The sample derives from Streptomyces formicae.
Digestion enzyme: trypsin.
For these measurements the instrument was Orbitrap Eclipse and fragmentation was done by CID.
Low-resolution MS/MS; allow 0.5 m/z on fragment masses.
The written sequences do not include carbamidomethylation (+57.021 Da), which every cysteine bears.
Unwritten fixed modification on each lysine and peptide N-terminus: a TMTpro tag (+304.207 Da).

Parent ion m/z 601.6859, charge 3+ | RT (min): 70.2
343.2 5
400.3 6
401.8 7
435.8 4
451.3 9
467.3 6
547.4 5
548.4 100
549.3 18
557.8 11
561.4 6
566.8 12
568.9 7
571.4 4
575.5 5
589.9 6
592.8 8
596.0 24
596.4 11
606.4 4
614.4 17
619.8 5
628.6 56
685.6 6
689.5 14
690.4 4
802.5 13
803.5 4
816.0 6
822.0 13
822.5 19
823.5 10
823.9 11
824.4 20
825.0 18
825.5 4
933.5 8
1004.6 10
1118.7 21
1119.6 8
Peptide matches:
1. AALELMANHPK (99%)
Modifications: only the fixed ones
Chemical formula: C68[13C]14H137N17[15N]4O21S
Error: -0.6 ppm
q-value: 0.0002
From protein: O-methyltransferase (KY5_2405, A0A291Q7E9)
Residues: 188-198
Protein's organism: Streptomyces formicae
Order not fixed by the main ion series: A1-E4
Annotated peaks: 451.3 y1, 548.4 y2, 685.6 y3, 343.2 y3²⁺, 400.3 y4²⁺, 435.8 y5²⁺, 557.8 y7²⁺, 689.5 b4, 802.5 b5, 401.8 b5²⁺, 933.5 b6, 467.3 b6²⁺, 1004.6 b7, 1118.7 b8, 628.6 b9²⁺, 596.0 prec-H2O³⁺, 549.3 y2 M+1, 690.4 b4 M+1, 803.5 b5 M+1, 1119.6 b8 M+1